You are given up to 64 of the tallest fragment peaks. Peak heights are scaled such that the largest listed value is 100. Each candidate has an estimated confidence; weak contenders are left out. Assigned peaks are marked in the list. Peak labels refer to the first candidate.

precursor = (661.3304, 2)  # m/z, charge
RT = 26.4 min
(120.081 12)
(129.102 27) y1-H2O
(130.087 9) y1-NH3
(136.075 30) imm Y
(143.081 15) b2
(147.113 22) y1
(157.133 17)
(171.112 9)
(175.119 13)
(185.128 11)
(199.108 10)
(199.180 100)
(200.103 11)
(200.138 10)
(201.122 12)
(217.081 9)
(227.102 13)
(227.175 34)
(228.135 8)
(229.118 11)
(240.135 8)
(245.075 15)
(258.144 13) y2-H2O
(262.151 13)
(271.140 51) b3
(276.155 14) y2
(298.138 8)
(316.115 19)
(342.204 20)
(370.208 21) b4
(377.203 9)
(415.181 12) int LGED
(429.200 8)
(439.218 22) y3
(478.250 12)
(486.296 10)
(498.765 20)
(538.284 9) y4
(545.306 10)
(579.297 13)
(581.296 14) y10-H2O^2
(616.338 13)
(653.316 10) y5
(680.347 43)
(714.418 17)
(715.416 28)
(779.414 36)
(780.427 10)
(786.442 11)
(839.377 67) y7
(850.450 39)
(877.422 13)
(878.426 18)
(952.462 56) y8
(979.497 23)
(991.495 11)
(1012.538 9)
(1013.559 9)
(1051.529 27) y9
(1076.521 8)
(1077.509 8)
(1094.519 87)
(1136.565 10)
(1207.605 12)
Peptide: AAQVLGEDVYEK 90%
Mods: none
Chemical formula: C58H92N14O21
Intensity explained: 33%
Bonds covered: 9 of 11
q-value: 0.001
Residues whose order the peaks leave open: G6-E7

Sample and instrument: Protease used: trypsin. Fragmentation mode: HCD.